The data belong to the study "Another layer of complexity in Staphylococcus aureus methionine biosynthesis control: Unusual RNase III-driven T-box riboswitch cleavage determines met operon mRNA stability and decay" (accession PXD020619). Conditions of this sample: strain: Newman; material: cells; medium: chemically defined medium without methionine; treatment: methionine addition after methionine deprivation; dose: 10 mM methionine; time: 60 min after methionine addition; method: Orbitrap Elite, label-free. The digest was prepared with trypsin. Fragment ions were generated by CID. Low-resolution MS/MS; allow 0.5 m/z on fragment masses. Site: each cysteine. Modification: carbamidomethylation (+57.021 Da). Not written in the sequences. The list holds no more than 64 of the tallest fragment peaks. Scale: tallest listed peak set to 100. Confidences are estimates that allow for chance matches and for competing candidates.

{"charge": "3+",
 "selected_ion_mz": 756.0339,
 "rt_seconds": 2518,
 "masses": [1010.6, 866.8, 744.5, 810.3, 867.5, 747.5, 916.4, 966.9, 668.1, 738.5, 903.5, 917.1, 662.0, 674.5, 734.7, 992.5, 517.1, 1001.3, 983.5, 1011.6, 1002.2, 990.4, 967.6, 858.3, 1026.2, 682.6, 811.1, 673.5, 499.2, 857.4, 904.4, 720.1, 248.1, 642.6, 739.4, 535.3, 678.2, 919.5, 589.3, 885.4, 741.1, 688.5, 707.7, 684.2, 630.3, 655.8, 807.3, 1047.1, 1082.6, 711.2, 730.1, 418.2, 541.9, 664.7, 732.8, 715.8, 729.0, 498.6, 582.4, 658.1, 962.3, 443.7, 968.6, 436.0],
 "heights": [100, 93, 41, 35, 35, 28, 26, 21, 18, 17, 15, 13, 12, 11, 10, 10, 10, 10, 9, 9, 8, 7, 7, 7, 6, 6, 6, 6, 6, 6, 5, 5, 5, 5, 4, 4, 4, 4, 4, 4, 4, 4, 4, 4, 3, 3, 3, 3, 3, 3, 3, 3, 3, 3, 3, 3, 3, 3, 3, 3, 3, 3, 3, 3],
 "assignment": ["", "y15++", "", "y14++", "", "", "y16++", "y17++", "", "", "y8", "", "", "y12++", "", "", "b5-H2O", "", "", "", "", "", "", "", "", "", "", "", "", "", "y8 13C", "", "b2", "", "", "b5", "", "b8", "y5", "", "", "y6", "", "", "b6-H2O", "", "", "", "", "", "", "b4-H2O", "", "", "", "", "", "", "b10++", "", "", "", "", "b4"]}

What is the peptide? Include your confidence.
SCSTVIDRPM[Oxidation]TVNTVNNDVK - very strong, 99%

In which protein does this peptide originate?
Putative formate dehydrogenase SAV2309 (SAV2309, Q931G2), residues 62 to 81.

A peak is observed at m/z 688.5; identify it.
At m/z 688.5 the ion is y6, which denotes the last 6 residues (VNNDVK), charge 1+.